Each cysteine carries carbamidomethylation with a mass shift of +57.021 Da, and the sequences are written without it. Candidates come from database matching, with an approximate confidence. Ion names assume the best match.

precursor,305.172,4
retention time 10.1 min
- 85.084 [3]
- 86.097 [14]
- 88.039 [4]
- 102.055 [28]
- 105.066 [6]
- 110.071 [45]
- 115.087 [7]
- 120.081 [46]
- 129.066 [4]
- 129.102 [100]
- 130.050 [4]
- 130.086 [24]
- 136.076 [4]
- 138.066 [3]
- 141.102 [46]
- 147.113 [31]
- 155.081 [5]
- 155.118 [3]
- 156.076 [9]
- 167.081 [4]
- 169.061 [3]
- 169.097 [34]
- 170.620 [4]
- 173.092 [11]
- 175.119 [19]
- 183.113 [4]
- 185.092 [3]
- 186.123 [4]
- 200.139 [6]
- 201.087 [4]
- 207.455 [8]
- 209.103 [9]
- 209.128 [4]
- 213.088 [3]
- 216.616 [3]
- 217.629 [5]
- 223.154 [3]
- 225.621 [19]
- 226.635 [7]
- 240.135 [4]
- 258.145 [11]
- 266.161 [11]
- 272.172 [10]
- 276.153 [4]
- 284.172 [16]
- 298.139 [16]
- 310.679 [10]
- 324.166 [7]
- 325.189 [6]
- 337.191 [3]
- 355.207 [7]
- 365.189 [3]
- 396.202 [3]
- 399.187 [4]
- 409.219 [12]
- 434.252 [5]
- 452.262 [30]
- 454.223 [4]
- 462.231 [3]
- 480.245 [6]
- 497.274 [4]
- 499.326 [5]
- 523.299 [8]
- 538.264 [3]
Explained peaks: 147.113 [y1 +K] | 284.172 [y2 +H] | 355.207 [y3 +A] | 452.262 [y4 +P] | 226.635 [y4^2+] | 523.299 [y5 +A] | 310.679 [y6^2+ +P] | 207.455 [y6^3+] | 200.139 [b2 +AK] | 497.274 [b5 +PAE] | 129.102 [y1-H2O] | 130.086 [y1-NH3] | 266.161 [y2-H2O] | 434.252 [y4-H2O] | 183.113 [b2-NH3] | 480.245 [b5-NH3] | 240.135 [b5-H2O^2+] | 298.139 [int PAE] | 399.187 [int PAET] | 102.055 [Imm-E] | 110.071 [Imm-H]
Sequence: AKPAETPAPAHK
Confidence in the match: firm
Modified residues: none
Elemental formula: C54H88N16O16
Intensity explained: 51%
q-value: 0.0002
Source protein: Dihydrolipoyllysine-residue succinyltransferase component of 2-oxoglutarate dehydrogenase complex, mitochondrial (Dlst, Q9D2G2)

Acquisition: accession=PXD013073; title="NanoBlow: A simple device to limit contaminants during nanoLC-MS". Organism(s): Mus musculus. The sample: material: brain tryptic digest; dose: 500 ng peptide injected. The digesting enzyme was trypsin. MS2 spectra: HCD, acquired on Q Exactive.